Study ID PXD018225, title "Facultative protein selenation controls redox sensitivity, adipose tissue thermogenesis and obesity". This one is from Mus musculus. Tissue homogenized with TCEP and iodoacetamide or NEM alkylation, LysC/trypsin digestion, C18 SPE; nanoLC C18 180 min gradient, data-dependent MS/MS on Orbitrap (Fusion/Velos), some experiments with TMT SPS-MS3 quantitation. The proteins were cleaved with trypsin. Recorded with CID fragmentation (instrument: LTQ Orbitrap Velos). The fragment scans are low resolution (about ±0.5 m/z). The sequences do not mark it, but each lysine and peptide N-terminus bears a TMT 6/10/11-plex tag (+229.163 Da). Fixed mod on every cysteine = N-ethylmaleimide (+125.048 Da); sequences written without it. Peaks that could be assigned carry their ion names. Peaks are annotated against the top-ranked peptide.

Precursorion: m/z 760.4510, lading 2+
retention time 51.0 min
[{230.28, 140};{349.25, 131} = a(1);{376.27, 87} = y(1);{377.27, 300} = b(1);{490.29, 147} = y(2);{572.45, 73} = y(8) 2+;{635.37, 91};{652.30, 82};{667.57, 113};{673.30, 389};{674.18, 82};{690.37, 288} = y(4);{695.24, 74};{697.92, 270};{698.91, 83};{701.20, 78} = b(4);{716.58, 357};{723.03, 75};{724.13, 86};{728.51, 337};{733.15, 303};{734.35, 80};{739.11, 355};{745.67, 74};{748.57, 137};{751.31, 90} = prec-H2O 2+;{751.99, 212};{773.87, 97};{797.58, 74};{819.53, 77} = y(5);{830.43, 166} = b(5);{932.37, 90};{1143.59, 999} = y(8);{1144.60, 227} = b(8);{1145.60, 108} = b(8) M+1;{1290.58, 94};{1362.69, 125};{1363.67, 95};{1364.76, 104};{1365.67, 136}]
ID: FPNLESINK, 0.99
Formula: C64[13C]8H116N14[15N]2O19
Monoisotopic mass: 1518.8812 Da
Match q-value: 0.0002
Organism: Mus musculus
Precursor neutral mass: 1518.887 Da
Residues whose order the peaks leave open: P2-L4, S6-I7